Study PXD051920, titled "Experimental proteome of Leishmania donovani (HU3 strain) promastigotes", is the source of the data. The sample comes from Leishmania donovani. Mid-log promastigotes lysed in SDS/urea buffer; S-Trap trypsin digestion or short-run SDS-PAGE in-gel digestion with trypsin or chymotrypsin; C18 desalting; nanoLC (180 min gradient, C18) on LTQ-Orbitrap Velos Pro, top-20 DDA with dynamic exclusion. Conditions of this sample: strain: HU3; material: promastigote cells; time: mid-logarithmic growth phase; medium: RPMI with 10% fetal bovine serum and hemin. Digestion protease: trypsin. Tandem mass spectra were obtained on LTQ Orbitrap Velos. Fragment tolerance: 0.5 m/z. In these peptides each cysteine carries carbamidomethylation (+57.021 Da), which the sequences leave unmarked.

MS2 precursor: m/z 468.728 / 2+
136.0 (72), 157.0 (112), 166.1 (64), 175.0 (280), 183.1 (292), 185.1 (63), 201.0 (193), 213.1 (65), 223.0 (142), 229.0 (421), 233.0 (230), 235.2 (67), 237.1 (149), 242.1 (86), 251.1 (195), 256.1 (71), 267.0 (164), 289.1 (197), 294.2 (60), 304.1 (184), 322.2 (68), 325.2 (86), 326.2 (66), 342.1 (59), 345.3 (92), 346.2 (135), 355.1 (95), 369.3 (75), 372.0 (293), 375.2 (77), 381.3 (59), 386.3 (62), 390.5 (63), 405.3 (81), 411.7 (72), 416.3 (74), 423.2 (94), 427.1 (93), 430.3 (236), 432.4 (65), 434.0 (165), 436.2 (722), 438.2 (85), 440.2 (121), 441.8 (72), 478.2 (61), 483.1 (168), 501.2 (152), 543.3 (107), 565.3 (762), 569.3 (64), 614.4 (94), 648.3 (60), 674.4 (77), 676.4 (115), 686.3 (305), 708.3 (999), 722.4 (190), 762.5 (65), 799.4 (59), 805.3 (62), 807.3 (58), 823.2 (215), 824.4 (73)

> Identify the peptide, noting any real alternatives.
LDE[Methyl]EFNR
Probability correct: 90%

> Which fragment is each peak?
y5 = 708.3, y4 = 565.3, y3 = 436.2, b2 = 229.0, b3 = 372.0, y1 = 175.0, y6 = 823.2, y2 = 289.1, a2 = 201.0, b4-H2O = 483.1, b4 = 501.2, y1-H2O = 157.0, b3-NH3 or y5++ = 355.1, y6 13C = 824.4, y6-H2O = 805.3, b5 = 648.3